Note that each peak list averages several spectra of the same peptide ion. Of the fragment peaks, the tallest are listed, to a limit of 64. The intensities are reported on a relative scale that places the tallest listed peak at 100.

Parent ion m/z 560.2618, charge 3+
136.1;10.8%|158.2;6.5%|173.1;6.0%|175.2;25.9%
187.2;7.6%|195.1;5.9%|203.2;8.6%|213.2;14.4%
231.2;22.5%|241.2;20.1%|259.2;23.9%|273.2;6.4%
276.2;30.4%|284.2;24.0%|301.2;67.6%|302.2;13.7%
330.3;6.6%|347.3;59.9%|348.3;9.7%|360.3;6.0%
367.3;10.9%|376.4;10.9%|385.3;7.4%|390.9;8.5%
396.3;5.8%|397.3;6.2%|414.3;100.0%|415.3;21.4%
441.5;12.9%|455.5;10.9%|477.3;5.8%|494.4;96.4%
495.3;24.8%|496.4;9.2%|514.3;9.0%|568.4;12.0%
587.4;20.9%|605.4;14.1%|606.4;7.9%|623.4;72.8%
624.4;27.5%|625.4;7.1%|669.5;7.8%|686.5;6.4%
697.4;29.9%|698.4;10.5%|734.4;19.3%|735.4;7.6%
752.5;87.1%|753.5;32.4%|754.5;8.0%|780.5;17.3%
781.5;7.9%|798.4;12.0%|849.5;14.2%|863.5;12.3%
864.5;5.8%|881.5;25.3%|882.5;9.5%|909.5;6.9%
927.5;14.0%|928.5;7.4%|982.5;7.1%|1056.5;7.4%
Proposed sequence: YHLPGETEEEFATR
ID confidence: 0.99
Modifications: none; Bonds covered: 11 of 13; Residues the ladder does not order: Y1-H2, P4-G5
Peak annotations: 136.1 -> Y immonium, 158.2 -> y1-NH3, 175.2 -> y1, 259.2 -> y2-NH3, 273.2 -> a2, 276.2 -> y2, 301.2 -> b2, 330.3 -> y3-NH3, 347.3 -> y3, 390.9 -> b7-H2O++, 396.3 -> b3-H2O, 414.3 -> b3, 415.3 -> b3 isotope, 441.5 -> y7++, 455.5 -> b8-H2O++, 477.3 -> y4-NH3, 494.4 -> y4, 495.3 -> y4 isotope, 568.4 -> b5, 605.4 -> y5-H2O, 623.4 -> y5, 624.4 -> y5 isotope, 669.5 -> a6, 697.4 -> b6, 698.4 -> b6 isotope, 734.4 -> y6-H2O, 752.5 -> y6, 753.5 -> y6 isotope, 780.5 -> b7-H2O, 781.5 -> b7-H2O isotope, 798.4 -> b7, 863.5 -> y7-H2O, 881.5 -> y7, 882.5 -> y7 isotope, 909.5 -> b8-H2O, 927.5 -> b8, 928.5 -> b8 isotope, 982.5 -> y8, 1056.5 -> b9

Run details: Taxonomy: Zea mays. Fragmentation method: HCD. Fragment tolerance: 0.5 m/z.